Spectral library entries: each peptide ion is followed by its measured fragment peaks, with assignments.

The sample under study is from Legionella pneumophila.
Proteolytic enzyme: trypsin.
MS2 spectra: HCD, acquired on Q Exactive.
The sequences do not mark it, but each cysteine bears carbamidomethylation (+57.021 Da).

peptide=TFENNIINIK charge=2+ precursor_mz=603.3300
[101.071,10.3]
[110.072,9.7]
[120.081,21.6] = immonium F
[129.102,9.8] = y1-H2O
[130.086,6.1] = y1-NH3
[136.076,8.2]
[143.118,7.6]
[147.113,13.4] = y1
[161.129,7.7]
[169.133,4.6]
[173.129,4.8]
[182.081,6.5]
[185.165,11.5]
[187.144,100.0]
[197.128,5.2]
[201.123,4.6]
[212.558,20.9]
[213.160,8.6]
[215.139,15.1]
[221.128,66.8] = a2
[228.134,5.2]
[249.123,17.2] = b2
[260.197,6.0] = y2
[279.134,4.5]
[302.364,17.3]
[330.165,4.6]
[348.188,6.0]
[374.240,10.6] = y3
[487.324,11.5] = y4
[534.332,5.4]
[585.299,11.7]
[600.408,4.1] = y5
[647.416,6.5]
[714.451,4.3] = y6
[812.489,5.2]
[828.495,10.2] = y7
[876.484,4.1]
[927.515,26.2]
[957.536,17.2] = y8
[991.513,28.4]
Probability: 99%

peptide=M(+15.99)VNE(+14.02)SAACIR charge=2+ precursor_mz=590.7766
[110.072,6.1]
[116.071,6.0]
[120.081,3.1]
[127.087,8.0]
[129.102,15.3]
[136.076,6.8]
[147.113,6.5]
[155.118,23.2]
[171.113,8.9]
[173.128,10.9]
[175.119,15.5] = y1
[183.113,10.5] = b2-CH4SO
[199.181,5.9]
[201.123,7.1]
[213.014,33.8]
[219.116,98.4] = a2
[227.176,18.5]
[229.118,5.8]
[230.114,3.2] = internal SAA
[234.145,3.1]
[247.111,43.4] = b2
[258.145,8.2]
[279.134,5.6]
[288.203,7.2] = y2
[297.156,6.7] = b3-CH4SO
[302.366,26.8]
[326.243,10.7]
[361.154,14.9] = b3
[361.198,10.4]
[440.214,3.1] = b4-CH4SO
[448.234,11.9] = y3
[519.271,15.2] = y4
[677.340,48.4] = y6
[730.419,2.9]
[820.399,34.1] = y7
[917.416,7.5] = y8-NH3
[934.442,100.0] = y8
[1033.511,7.6] = y9
[1043.496,11.0]
[1044.482,17.3]
Probability: 90%